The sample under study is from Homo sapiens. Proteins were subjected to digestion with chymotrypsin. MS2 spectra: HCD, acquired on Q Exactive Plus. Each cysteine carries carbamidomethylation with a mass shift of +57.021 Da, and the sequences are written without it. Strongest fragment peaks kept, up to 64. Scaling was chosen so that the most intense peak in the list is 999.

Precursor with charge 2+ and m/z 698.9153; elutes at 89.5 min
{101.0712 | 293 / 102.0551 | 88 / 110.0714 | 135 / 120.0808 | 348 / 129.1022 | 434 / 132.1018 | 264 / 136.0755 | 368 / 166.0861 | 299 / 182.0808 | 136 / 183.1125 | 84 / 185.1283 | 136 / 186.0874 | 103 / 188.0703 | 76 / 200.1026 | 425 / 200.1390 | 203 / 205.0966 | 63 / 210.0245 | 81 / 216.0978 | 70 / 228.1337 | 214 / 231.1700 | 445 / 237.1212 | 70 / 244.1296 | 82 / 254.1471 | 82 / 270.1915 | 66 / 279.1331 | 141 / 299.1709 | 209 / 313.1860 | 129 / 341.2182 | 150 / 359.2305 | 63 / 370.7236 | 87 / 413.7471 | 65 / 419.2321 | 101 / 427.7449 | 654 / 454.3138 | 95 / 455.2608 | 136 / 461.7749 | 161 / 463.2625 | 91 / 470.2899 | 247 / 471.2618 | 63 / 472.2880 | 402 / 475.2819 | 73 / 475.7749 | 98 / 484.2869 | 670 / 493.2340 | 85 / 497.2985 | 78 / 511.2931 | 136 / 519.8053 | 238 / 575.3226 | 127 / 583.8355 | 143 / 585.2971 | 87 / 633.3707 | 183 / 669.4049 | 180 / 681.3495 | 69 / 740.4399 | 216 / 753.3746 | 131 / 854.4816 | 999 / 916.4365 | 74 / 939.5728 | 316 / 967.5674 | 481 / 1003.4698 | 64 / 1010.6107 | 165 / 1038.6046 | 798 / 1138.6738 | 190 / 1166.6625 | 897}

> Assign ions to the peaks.
101.0712: immonium Q, 132.1018: y_1, 185.1283: internal LA, 186.0874: internal AN, 200.1026: internal QA, 200.1390: internal NI-CO, 216.0978: internal SQ, 228.1337: internal NI, 231.1700: y_2, 270.1915: b_2, 299.1709: internal ANI, 313.1860: internal IAQ, 341.2182: y_3-H2O, 359.2305: y_3, 370.7236: b_7++, 419.2321: b_8-NH3++, 427.7449: b_8++, 454.3138: b_4, 475.2819: b_9-H2O++, 475.7749: b_9-NH3++, 484.2869: b_9++, 511.2931: b_10-NH3++, 519.8053: b_10++, 575.3226: b_11-NH3++, 583.8355: b_11++, 633.3707: b_12++, 669.4049: b_6, 740.4399: b_7, 854.4816: b_8, 939.5728: a_9, 967.5674: b_9, 1010.6107: a_10, 1038.6046: b_10, 1138.6738: a_11, 1166.6625: b_11

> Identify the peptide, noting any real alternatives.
{"IRLASQANIAQVL": "99%"}

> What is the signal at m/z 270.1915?
m/z 270.1915 represents b_2, namely the first 2 residues (IR), charge 1+.

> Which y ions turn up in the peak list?
y1, y2 and y3.

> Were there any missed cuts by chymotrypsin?
Cleavage did not occur after L3; the total is 1.

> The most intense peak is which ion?
You are looking at b_8 at m/z 854.4816, which corresponds to the first 8 residues (IRLASQAN), charge 1+.